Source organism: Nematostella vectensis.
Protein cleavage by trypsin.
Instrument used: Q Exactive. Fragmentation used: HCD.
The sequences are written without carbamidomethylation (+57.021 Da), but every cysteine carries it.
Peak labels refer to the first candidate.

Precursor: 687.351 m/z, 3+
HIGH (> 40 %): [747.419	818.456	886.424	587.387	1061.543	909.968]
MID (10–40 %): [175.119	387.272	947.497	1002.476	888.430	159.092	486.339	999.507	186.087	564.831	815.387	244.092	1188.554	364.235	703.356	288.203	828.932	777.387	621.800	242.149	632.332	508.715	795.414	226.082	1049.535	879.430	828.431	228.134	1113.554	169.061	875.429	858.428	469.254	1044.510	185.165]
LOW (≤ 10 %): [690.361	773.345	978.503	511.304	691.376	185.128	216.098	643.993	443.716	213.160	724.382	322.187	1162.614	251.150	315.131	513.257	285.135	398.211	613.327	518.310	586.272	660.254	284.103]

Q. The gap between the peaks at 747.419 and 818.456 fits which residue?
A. Delta = 71.037; match: alanine (A) (residue mass 71.037).

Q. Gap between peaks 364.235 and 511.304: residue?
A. Gap: 147.069 | Match: phenylalanine (F) | Residue mass: 147.068

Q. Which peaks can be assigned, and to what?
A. [(175.119, "y1"), (288.203, "y2"), (387.272, "y3"), (486.339, "y4"), (587.387, "y5"), (747.419, "y6"), (818.456, "y7"), (947.497, "y8"), (1061.543, "y9"), (703.356, "y12^2+"), (364.235, "b3"), (511.304, "b4"), (815.387, "b7"), (886.424, "b8"), (443.716, "b8^2+"), (999.507, "b9"), (1113.554, "b10"), (621.800, "b11^2+"), (1044.510, "y9-NH3"), (858.428, "a8"), (185.128, "AL internal"), (185.165, "VI-CO internal"), (213.160, "VI internal"), (216.098, "NE-CO internal"), (226.082, "NE-H2O internal"), (228.134, "LN internal"), (244.092, "NE internal"), (251.150, "IH internal"), (285.135, "HF internal"), (315.131, "NEA internal")]

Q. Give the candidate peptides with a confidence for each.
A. LIHFSGCALNEACTVVIR
Estimated confidence: 0.99
Not ruled out: nothing close